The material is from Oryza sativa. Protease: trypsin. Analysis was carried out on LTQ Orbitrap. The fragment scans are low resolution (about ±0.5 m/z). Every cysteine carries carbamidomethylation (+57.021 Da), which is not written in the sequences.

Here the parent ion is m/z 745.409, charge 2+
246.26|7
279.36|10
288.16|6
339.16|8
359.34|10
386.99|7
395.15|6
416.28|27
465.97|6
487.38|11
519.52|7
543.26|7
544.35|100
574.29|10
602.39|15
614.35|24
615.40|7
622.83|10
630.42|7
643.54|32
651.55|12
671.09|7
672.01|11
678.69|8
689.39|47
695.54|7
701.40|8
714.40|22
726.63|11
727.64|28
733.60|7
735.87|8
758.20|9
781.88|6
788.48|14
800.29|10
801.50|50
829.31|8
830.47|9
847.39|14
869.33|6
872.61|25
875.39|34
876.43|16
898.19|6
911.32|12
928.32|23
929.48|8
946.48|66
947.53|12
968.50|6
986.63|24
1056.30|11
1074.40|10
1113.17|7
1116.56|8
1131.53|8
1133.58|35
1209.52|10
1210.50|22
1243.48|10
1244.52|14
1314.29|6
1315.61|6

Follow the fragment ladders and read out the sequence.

Precursor (2+) at m/z 745.409: neutral mass 1488.803 Da.

Series: y; read from: C-terminus; start: water plus a proton (19.018):
y2 246.26: +227.24 = maybe A + R, or K/Q + V, or L/I + N; order not shown
y3 359.34: +113.08 = L/I
y4 416.28: +56.94 = G
y5 487.38: +71.10 = A
y6 544.35: +56.97 = G
y7 643.54: +99.19 = V
y8 714.40: +70.86 = A
y9 801.50: +87.10 = S
y10 872.61: +71.11 = A
y11 986.63: +114.02 = N
y12 1133.58: +146.95 = F
The whole peptide (MH+) lies 356.23 above the last y ion, matching residues not identified by this step

b ladder, starting at 1.007 for a proton, read from the N-terminus:
b 689.39: +688.38 = residues not identified by this step
b 847.39: +158.00 = maybe A + S, or G + T; order not shown
b 946.48: +99.09 = V
b 1074.40: +127.92 = maybe K/Q, or A + G; order not shown
b 1131.53: +57.13 = G
b 1244.52: +112.99 = L/I
b 1315.61: +71.09 = A
From the last b ion to the whole peptide (MH+ - H2O): 156.19 = R

Putting the steps together: [gap 356.23]FNASAVGAGLAR. This is not a full sequence. I and L are not distinguished.

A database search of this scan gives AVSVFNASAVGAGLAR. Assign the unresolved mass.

356.23 Da is AVSV, whose residues add up to 356.206.
The whole peptide comes to 1488.805 Da, against 1488.803 measured.

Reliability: 99%
Annotated peaks: 246.26 = y2+; 339.16 = b4-H2O+; 359.34 = y3+; 416.28 = y4+; 487.38 = y5+; 544.35 = y6+; 643.54 = y7+; 651.55 = y14-H2O++; 689.39 = b7+; 714.40 = y8+; 801.50 = y9+; 829.31 = b9-H2O+; 830.47 = b9-NH3+; 847.39 = b9+; 872.61 = y10+; 946.48 = b10+; 947.53 = b10+ isotope; 968.50 = y11-H2O+; 986.63 = y11+; 1074.40 = b12+; 1116.56 = y12-NH3+; 1131.53 = b13+; 1133.58 = y12+; 1244.52 = b14+; 1315.61 = b15+